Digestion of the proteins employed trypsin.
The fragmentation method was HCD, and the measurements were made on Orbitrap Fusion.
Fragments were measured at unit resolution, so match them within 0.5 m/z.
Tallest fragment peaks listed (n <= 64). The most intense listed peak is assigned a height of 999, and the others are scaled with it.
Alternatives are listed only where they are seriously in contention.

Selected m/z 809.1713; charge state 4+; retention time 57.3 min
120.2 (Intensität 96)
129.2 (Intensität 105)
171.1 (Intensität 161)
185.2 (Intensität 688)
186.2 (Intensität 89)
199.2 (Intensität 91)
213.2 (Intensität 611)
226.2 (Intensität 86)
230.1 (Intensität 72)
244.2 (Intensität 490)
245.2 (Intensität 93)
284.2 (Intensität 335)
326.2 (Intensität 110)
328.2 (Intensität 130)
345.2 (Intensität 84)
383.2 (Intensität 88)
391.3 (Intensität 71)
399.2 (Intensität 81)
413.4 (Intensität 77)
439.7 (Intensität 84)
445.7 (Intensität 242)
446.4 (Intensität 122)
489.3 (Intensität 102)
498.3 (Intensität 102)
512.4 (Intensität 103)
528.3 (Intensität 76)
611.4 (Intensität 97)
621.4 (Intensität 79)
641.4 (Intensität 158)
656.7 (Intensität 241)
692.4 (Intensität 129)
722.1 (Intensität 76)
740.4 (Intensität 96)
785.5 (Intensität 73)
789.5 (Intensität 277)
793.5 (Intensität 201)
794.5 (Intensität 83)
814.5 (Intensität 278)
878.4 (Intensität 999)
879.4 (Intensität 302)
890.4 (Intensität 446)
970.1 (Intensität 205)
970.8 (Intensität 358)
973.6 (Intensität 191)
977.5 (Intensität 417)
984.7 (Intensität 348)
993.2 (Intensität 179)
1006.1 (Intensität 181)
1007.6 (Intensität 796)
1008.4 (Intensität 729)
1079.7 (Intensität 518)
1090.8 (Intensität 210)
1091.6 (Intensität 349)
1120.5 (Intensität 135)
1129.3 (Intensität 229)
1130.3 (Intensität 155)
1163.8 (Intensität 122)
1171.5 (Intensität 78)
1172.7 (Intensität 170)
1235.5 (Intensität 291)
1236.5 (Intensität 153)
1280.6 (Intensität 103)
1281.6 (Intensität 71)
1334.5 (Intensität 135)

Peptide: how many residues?
Its length is 29 residues.

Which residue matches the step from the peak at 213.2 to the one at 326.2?
Observed 113.0, residue mass 113.1, matched to leucine or isoleucine (L/I).

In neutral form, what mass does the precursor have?
3232.656 Da; that is (m/z − 1.00728) times 4.

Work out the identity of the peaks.
244.2 → y_2 +PK
345.2 → y_3 +T
621.4 → y_5 +EF
692.4 → y_6 +A
793.5 → y_7 +T
890.4 → y_8 +P
445.7 → y_8^2
977.5 → y_9 +S
1280.6 → y_12 +GFV
740.4 → y_20^3
213.2 → b_2 +VL
326.2 → b_3 +L
489.3 → b_4 +Y
1006.1 → b_18^2
1079.7 → b_19^2 +F
1129.3 → b_20^2 +V
1172.7 → b_21^2 +S
814.5 → b_22^3 +P
129.2 → y_1-H2O
226.2 → y_2-H2O
328.2 → y_3-NH3
1163.8 → b_21-H2O^2
185.2 → a_2
120.2 → immonium F
794.5 → y_7 13C
1281.6 → y_12 13C

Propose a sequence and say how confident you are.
{"VLLYTDGRPDKPYHGQIGFVSPTAEFTPK": "99%"}